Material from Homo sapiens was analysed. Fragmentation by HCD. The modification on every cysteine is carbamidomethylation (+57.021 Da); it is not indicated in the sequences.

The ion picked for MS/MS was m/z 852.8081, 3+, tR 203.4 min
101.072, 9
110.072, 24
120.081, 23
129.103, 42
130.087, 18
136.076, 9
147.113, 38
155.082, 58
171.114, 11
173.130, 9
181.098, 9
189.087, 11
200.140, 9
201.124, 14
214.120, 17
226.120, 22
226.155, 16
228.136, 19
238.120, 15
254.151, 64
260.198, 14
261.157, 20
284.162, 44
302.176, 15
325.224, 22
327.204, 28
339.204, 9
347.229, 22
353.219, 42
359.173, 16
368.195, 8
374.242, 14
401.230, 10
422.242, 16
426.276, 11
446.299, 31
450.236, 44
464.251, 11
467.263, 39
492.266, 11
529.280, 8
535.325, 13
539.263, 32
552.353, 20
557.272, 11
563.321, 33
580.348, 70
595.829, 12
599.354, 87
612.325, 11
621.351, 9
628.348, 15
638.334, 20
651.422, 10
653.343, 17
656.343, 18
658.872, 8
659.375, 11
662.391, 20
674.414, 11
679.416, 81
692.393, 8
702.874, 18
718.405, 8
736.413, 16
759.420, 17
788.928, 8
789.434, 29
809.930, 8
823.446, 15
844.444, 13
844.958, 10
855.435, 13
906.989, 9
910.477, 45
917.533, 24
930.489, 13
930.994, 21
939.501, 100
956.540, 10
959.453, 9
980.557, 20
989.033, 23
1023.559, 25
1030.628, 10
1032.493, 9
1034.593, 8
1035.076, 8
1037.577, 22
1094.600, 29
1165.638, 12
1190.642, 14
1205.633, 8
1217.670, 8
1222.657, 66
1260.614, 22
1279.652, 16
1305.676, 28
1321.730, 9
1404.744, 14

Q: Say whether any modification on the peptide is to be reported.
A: None.

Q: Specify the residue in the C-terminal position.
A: That is lysine (K).

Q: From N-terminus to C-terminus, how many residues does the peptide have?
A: Residue count: 26.

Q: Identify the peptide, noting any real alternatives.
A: PGVVNIVPGFGPTVGAAISSHPQINK
Probability: 99%

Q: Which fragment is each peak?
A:
| m/z | ion |
|---|---|
| 101.072 | imm. Q |
| 110.072 | imm. H |
| 120.081 | imm. F |
| 129.103 | y1-H2O |
| 130.087 | y1-NH3 |
| 147.113 | y1 |
| 155.082 | b2 |
| 173.130 | TV-CO internal |
| 200.140 | NI-CO internal |
| 201.124 | TV internal |
| 214.120 | VN internal |
| 226.120 | PQ internal |
| 226.155 | a3 |
| 228.136 | NI internal |
| 254.151 | b3 |
| 261.157 | y2 |
| 325.224 | a4 |
| 327.204 | VNI internal |
| 339.204 | PQI internal |
| 353.219 | b4 |
| 359.173 | PGFG internal |
| 374.242 | y3 |
| 426.276 | VVNI internal |
| 450.236 | b5-NH3 |
| 467.263 | b5 |
| 552.353 | a6 |
| 557.272 | PGFGPT internal |
| 563.321 | b6-NH3 |
| 580.348 | b6 |
| 599.354 | y5 |
| 651.422 | a7 |
| 662.391 | b7-NH3 |
| 679.416 | b7 |
| 736.413 | y6 |
| 788.928 | y16++ |
| 823.446 | y7 |
| 910.477 | y8 |
| 930.489 | y19-H2O++ |
| 930.994 | y19-NH3++ |
| 939.501 | y19++ |
| 980.557 | b10 |
| 989.033 | y20++ |
| 1023.559 | y9 |
| 1037.577 | b11 |
| 1094.600 | y10 |
| 1165.638 | y11 |
| 1217.670 | b13-H2O |
| 1222.657 | y12 |
| 1321.730 | y13 |

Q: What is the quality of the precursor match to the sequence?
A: From the calculated m/z, 852.8026, an error of +6.4 ppm follows.

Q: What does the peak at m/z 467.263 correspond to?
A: You are looking at b5 at m/z 467.263, which corresponds to the first 5 residues (PGVVN), charge 1+.